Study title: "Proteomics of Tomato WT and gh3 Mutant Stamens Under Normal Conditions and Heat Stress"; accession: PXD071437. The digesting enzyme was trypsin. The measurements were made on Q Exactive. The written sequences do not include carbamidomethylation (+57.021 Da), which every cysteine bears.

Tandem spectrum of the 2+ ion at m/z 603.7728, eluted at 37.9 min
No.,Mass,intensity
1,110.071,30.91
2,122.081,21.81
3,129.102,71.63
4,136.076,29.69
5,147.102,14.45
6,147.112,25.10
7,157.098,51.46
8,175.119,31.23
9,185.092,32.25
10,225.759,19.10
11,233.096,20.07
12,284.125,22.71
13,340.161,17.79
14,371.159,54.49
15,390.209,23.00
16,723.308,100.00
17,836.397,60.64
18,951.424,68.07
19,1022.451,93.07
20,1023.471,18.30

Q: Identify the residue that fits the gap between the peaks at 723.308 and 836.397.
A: The two peaks differ by 113.089; this matches leucine or isoleucine (L/I), residue mass 113.084.

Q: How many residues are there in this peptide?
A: 11 residues in total.

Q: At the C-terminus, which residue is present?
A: R, that is, arginine.

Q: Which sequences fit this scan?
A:
  SPADISMDTNR [almost certain]

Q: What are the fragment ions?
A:
mz,ion
175.119,y_1 +R
390.209,y_3 +TN
723.308,y_6 +SMD
836.397,y_7 +I
951.424,y_8 +D
1022.451,y_9 +A
185.092,b_2 +SP
371.159,b_4 +AD
157.098,a_2
284.125,int. PAD

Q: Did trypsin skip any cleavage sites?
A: Zero missed sites.

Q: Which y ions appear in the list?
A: y1, y3, y6, y7, y8 and y9.